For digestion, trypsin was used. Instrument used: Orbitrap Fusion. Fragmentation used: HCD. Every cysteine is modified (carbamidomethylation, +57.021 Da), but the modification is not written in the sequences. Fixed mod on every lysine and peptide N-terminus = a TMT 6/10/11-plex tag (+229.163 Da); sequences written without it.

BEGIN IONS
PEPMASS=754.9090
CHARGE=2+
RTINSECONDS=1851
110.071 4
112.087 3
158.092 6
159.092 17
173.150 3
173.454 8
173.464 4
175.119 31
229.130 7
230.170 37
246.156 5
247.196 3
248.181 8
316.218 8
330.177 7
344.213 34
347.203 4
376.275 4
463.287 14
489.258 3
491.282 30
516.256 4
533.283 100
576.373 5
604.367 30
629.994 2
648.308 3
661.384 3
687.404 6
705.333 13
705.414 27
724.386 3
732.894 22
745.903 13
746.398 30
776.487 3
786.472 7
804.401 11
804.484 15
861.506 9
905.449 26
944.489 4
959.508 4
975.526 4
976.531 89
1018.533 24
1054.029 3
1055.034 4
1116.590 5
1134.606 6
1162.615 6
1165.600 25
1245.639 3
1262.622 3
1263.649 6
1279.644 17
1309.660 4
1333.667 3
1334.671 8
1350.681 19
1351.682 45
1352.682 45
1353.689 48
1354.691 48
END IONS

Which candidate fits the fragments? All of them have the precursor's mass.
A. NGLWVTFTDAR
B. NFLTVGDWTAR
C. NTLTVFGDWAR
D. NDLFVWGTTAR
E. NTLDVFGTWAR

B; NFLTVGDWTAR. Looking at matched b and y ions, we get 6 for A, 19 for B, 6 for C, 8 for D and 8 for E.

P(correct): 99%
Peaks accounted for:
112.087 → Imm-R-NH3
158.092 → y1-NH3
159.092 → Imm-W
175.119 → y1
229.130 → y2-NH3
230.170 → tag ion
246.156 → y2
316.218 → a1
330.177 → y3-NH3
344.213 → b1
347.203 → y3
463.287 → a2
491.282 → b2
516.256 → y4-NH3
533.283 → y4
576.373 → a3
604.367 → b3
648.308 → y5
687.404 → b4-H2O
705.333 → y6
705.414 → b4
745.903 → parent-H2O(2+)
746.398 → parent-NH3(2+)
776.487 → a5
786.472 → b5-H2O
804.401 → y7
804.484 → b5
861.506 → b6
905.449 → y8
959.508 → b7-NH3
976.531 → b7
1018.533 → y9
1162.615 → b8
1165.600 → y10
1245.639 → b9-H2O
1263.649 → b9